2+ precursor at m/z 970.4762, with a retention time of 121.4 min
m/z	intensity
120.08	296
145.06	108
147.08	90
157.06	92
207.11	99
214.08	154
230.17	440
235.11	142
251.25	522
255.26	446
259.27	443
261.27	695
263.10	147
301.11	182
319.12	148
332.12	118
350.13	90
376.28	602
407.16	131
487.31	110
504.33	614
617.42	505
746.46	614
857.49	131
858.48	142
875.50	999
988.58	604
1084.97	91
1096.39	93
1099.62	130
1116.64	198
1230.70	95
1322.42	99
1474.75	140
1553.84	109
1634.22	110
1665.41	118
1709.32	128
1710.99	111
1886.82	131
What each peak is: 376.28 [y1]; 504.33 [y2]; 617.42 [y3]; 746.46 [y4]; 875.50 [y5]; 988.58 [y6]; 1116.64 [y7]; 1230.70 [y8]; 1474.75 [y10]; 319.12 [b4]; 487.31 [y2-NH3]; 857.49 [y5-H2O]; 858.48 [y5-NH3]; 1099.62 [y7-NH3]; 157.06 [b2-H2O]; 214.08 [b3-H2O]; 301.11 [b4-H2O]; 147.08 [a2]; 145.06 [internal SG]; 207.11 [internal SF-CO]; 235.11 [internal SF]; 263.10 [internal FD]; 332.12 [internal SFD-H2O]; 350.13 [internal SFD]; 407.16 [internal GSFD]; 120.08 [immonium F]; 230.17 [tag ion]
Candidate peptides:
- SSGSFDENQLEELQK[+229.1629], probability 0.99
Mods: a TMT 6/10/11-plex tag on K15 | Molecular formula: C79[13C]4H131N20[15N]O32 | Monoisotopic mass: 1938.9374 Da | Error: +0.3 ppm | Intensity explained: 70% | Precursor neutral mass: 1938.938 Da

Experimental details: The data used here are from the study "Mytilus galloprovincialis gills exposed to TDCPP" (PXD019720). The sample originates from Mytilus galloprovincialis. Sample conditions: run type: fraction series; material: gills; mixed conditions: control, solvent control (acetone) and TDCPP 10 µg/L at 7 and 28 days; extract: high pH reversed-phase peptide fraction; fraction: fraction 1. The proteins underwent trypsin digestion. Recorded on LTQ Orbitrap Elite.